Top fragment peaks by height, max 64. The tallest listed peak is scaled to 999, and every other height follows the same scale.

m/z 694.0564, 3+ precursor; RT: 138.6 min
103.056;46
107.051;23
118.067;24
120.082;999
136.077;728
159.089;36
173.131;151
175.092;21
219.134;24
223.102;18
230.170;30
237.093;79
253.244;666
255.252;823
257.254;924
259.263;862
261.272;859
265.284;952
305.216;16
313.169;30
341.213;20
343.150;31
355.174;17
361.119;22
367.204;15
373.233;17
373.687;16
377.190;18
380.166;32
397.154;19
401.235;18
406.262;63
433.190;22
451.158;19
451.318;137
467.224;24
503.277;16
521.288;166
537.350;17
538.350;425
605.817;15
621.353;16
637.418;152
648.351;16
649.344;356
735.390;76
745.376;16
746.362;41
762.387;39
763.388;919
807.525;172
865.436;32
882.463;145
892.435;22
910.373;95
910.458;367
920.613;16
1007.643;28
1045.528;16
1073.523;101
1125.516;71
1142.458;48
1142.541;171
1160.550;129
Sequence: (tmtpro)-TDQNFYSLLGVSK(tmtpro)
How sure: 99%
Lower-ranked matches: nothing close
Modifications: a TMTpro tag on the N-terminus and a TMTpro tag on K13 | Chemical formula: C82[13C]14H152N18[15N]4O28 | Calculated monoisotopic mass: 2079.1498 Da | Precursor mass error: -1.1 ppm | Backbone bonds with an ion: 11 of 12 | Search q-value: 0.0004 | Observed mass: 2079.147 Da | Peptide ends: one end was not made by the enzyme
Interpreted peaks: 120.082 -> Imm-F, 136.077 -> Imm-Y, 305.216 -> cleaved tag, 406.262 -> b1, 451.318 -> y1, 503.277 -> b2-H2O, 521.288 -> b2, 538.350 -> y2, 621.353 -> a3, 637.418 -> y3, 649.344 -> b3, 735.390 -> a4, 745.376 -> b4-H2O, 746.362 -> b4-NH3, 763.388 -> b4, 807.525 -> y5, 882.463 -> a5, 910.458 -> b5, 920.613 -> y6, 1007.643 -> y7, 1045.528 -> a6, 1073.523 -> b6, 1142.541 -> b7-H2O, 1160.550 -> b7

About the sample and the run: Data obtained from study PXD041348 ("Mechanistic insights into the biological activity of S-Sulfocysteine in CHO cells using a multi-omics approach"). Taxon: Cricetulus griseus. Sample details: run type: fraction series; strain: CHO-K1 GS; material: cells; extract: tryptic peptides, high pH reversed-phase fraction; fraction: fraction 4. Cleaved with trypsin. Instrument for these spectra: timsTOF Pro.